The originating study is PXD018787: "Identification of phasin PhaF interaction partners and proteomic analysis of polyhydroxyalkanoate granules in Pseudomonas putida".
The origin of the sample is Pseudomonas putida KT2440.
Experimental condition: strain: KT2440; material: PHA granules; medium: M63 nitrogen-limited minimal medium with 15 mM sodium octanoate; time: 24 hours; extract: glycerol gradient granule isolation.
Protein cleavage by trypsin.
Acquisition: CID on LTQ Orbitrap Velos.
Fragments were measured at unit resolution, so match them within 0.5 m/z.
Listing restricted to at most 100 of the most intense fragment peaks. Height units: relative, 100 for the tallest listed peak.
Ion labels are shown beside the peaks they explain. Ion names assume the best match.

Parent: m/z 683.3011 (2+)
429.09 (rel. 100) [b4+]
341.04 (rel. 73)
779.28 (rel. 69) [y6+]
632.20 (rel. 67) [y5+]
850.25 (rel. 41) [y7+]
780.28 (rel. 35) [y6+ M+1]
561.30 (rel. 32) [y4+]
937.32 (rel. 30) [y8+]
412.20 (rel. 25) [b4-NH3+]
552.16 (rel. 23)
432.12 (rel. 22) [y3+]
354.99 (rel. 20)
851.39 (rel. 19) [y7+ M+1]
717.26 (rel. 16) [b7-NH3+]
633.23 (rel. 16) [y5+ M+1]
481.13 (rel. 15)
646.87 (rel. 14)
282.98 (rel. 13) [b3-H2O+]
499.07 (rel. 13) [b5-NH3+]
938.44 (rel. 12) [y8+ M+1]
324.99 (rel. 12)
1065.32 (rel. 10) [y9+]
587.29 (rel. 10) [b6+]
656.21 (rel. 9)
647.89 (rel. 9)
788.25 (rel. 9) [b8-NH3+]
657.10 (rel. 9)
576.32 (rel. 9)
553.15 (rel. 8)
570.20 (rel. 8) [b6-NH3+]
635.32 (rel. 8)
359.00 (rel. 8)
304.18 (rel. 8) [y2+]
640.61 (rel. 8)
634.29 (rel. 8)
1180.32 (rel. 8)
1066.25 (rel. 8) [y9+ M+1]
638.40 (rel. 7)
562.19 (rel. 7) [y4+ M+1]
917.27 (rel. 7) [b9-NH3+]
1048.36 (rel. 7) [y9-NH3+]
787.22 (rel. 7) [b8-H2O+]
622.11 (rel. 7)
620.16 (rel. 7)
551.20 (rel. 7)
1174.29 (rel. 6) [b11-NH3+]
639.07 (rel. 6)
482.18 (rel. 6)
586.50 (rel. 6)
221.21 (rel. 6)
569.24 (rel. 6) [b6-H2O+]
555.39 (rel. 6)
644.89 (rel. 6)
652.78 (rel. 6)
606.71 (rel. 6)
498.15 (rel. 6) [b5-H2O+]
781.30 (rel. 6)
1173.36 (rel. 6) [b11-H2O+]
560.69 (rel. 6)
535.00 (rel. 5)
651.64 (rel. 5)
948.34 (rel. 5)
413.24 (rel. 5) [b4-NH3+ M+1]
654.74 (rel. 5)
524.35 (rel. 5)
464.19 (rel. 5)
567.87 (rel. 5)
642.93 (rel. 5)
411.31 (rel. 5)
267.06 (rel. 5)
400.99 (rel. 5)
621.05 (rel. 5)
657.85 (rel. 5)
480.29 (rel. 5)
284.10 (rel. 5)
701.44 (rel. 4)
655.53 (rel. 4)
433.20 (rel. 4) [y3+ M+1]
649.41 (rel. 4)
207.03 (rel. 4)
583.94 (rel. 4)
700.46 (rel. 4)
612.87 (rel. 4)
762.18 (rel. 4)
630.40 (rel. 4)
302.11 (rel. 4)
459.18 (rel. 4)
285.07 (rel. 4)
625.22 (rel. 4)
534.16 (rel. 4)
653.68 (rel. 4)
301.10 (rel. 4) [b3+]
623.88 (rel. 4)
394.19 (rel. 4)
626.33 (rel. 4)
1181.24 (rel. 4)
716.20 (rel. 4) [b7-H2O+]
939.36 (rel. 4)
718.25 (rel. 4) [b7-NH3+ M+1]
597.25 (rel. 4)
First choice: QGDQSAFAEQER
Assignment confidence: very strong
Modified residues: none | Molecular formula: C55H84N18O23 | Error: -5.9 ppm | Intensity explained: 57% | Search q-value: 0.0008 | Protein's organism: Pseudomonas putida | Observed mass: 1364.588 Da | Order not fixed by the main ion series: Q1-D3, E11-R12